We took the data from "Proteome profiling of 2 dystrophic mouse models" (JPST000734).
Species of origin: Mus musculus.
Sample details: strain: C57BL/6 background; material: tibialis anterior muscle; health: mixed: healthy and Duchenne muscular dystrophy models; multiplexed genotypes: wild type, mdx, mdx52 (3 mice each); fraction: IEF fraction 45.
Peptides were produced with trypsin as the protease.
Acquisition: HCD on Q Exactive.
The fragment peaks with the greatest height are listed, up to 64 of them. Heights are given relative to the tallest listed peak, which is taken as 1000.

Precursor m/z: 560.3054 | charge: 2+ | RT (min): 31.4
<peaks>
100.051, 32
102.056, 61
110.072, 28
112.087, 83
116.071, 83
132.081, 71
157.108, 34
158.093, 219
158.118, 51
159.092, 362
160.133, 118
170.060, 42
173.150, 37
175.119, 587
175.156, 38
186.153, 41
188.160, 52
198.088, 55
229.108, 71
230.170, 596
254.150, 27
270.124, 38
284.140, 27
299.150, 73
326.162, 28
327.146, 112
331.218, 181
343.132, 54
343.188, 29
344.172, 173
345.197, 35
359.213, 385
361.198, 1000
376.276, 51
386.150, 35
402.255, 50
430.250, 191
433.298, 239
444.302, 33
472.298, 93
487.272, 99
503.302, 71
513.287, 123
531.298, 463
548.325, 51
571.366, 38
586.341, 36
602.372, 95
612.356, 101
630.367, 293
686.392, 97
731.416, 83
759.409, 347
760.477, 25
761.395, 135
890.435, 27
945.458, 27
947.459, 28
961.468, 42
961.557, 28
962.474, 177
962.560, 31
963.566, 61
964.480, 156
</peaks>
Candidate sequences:
* [TMT6plex]-EATVEWR, probability 99%
Mods: a TMT 6/10/11-plex tag on the N-terminus
Matched intensity: 69%
From protein: Obscurin (Obscn, A2AAJ9)
Location: 4421-4427
Organism: Mus musculus
Precursor neutral mass: 1118.596 Da
Residues the ladder does not order: none
Fragment matches: {"Imm-E": 102.056, "Imm-R-NH3": 112.087, "y1-H2O": 157.108, "y1-NH3": 158.093, "Imm-W": 159.092, "y1": 175.119, "cleaved tag": 230.170, "a1": 331.218, "y2-H2O": 343.188, "y2-NH3": 344.172, "b1": 359.213, "y2": 361.198, "a2": 402.255, "b2": 430.250, "a3": 503.302, "b3-H2O": 513.287, "b3": 531.298, "a4": 602.372, "b4-H2O": 612.356, "b4": 630.367, "a5": 731.416, "b5": 759.409, "y6": 761.395}